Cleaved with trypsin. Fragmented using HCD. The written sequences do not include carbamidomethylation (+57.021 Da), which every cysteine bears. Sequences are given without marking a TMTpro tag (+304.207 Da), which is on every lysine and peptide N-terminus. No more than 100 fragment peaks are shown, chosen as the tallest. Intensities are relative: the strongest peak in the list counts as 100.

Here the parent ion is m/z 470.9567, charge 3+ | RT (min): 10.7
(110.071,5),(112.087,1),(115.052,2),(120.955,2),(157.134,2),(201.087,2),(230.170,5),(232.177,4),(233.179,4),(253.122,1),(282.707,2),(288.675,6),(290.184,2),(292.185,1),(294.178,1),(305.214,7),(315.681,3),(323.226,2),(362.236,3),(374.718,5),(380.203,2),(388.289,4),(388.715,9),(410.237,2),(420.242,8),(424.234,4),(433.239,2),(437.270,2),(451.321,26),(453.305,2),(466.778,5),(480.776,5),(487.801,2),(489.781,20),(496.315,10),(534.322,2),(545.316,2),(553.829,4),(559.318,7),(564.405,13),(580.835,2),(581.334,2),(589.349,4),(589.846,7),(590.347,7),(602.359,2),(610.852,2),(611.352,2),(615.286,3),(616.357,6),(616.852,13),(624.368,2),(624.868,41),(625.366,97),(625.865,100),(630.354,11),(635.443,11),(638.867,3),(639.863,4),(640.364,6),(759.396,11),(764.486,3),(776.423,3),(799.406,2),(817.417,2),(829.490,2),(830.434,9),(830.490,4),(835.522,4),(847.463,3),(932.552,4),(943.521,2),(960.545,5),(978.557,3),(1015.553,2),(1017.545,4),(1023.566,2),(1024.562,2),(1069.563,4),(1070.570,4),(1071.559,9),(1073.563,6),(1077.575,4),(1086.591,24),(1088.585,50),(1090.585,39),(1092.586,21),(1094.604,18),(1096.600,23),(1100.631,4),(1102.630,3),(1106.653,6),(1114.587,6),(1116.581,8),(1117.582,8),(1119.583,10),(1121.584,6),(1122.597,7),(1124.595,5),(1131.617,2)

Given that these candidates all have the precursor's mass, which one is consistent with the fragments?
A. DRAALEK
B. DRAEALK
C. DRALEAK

B fits best.

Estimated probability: 0.99
Matched peaks: 451.32 is y1 | 564.41 is y2 | 282.71 is y2(2+) | 635.44 is y3 | 764.49 is y4 | 835.52 is y5 | 496.32 is y6(2+) | 420.24 is b1 | 288.68 is b2(2+) | 776.42 is b4 | 388.72 is b4(2+) | 847.46 is b5 | 424.23 is b5(2+) | 960.55 is b6 | 480.78 is b6(2+) | 487.80 is y6-17(2+) | 559.32 is b2-17 | 630.35 is b3-17 | 315.68 is b3-17(2+) | 759.40 is b4-17 | 380.20 is b4-17(2+) | 830.43 is b5-17 | 943.52 is b6-17 | 932.55 is a6 | 112.09 is imm(R-17) | 305.21 is cleaved tag